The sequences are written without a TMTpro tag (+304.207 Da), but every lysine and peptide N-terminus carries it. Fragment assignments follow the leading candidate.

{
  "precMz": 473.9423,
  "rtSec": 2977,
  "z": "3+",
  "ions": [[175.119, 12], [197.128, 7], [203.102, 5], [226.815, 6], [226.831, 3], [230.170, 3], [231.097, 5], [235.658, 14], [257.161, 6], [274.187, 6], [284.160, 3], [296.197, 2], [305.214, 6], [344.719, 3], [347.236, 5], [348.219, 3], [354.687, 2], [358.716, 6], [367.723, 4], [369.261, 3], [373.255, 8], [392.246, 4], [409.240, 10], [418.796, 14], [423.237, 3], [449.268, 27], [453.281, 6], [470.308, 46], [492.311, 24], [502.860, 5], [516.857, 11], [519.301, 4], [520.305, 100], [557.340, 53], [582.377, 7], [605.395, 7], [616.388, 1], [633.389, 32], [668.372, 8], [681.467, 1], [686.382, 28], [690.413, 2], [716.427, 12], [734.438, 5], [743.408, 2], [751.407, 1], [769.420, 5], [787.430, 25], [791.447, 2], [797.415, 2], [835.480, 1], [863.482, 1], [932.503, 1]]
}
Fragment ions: [(175.119, "y1 +R"), (274.187, "y2 +V"), (373.255, "y3 +V"), (470.308, "y4 +P"), (235.658, "y4²⁺"), (557.340, "y5 +S"), (686.382, "y6 +E"), (787.430, "y7 +T"), (392.246, "b1 +S"), (449.268, "b2 +G"), (520.305, "b3 +A"), (633.389, "b4 +L"), (734.438, "b5 +T"), (863.482, "b6 +E"), (257.161, "y2-NH3"), (453.281, "y4-NH3"), (668.372, "y6-H2O"), (769.420, "y7-H2O"), (716.427, "b5-H2O"), (932.503, "b7-H2O"), (492.311, "a3"), (605.395, "a4"), (835.480, "a6"), (197.128, "internal PV"), (203.102, "internal TE-CO"), (231.097, "internal TE"), (284.160, "internal SPV"), (296.197, "internal PVV"), (305.214, "tag ion")]
Putative peptide: SGALTESPVVR
Match probability: 99%
Precursor error: -0.2 ppm
Backbone bonds with an ion: 10 of 10
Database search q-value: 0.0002

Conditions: The digesting enzyme was trypsin. MS/MS acquired on Orbitrap Fusion Lumos.